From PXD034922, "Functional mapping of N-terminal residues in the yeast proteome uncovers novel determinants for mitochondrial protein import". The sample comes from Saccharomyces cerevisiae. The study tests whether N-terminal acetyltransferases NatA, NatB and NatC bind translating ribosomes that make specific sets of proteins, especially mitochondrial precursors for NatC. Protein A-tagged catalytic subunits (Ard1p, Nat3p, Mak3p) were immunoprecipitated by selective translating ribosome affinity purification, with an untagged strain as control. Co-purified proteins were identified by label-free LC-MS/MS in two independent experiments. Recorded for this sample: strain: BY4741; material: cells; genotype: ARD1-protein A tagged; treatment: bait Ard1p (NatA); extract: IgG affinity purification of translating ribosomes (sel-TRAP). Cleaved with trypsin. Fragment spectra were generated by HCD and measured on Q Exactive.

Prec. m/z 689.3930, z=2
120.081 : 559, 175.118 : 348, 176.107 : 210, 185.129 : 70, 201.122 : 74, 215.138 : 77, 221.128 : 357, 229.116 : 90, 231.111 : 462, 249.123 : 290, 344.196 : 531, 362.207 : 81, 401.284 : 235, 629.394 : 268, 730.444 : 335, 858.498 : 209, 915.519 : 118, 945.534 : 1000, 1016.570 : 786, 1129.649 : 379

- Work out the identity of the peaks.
  120.081 -> imm F | 175.118 -> y1 | 185.129 -> internal-LA | 201.122 -> internal-ID-CO | 215.138 -> internal-TL | 221.128 -> a2 | 229.116 -> internal-ID | 231.111 -> b2-H2O | 249.123 -> b2 | 344.196 -> b3-H2O | 362.207 -> b3 | 401.284 -> y3 | 629.394 -> y5 | 730.444 -> y6 | 858.498 -> y7 | 945.534 -> y8 | 1016.570 -> y9 | 1129.649 -> y10

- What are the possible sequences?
  FTLASQTIDLLR
Estimated probability: 99%

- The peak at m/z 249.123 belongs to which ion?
  The ion observed at m/z 249.123 is b2. It represents the first 2 residues (FT), charge 1+.